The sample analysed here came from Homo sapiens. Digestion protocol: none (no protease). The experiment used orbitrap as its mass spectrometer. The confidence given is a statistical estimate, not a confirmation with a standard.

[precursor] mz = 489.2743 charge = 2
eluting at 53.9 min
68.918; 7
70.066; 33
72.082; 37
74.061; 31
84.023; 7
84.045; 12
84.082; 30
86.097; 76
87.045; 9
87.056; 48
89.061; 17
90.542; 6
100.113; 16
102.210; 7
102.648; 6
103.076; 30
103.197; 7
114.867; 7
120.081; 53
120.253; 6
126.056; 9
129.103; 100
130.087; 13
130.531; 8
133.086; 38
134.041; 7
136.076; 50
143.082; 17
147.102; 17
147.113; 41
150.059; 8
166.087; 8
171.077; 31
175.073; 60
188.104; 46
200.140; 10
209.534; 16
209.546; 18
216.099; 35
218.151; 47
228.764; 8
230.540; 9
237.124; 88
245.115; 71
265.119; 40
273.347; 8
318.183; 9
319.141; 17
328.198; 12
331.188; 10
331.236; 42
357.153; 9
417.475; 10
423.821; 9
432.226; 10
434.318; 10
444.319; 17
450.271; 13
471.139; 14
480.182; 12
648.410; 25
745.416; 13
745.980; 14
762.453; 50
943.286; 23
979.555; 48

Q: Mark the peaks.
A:
m/z 147.11: y1
m/z 218.15: y2
m/z 331.24: y3
m/z 444.32: y4
m/z 648.41: y6
m/z 762.45: y7
m/z 216.10: b2
m/z 129.10: y1-H2O
m/z 130.09: y1-NH3
m/z 200.14: y2-H2O
m/z 87.06: a1
m/z 188.10: a2
m/z 318.18: int(GFI)
m/z 319.14: int(NGF)
m/z 432.23: int(NGFI)
m/z 74.06: imm. T
m/z 84.08: imm. K-NH3
m/z 86.10: imm. L/I
m/z 120.08: imm. F

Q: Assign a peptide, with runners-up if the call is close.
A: NTNGFIIAK
Confidence: confident, 99%

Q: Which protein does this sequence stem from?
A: Adhesion G-protein coupled receptor V1 (ADGRV1, Q8WXG9), residues 1366 to 1374.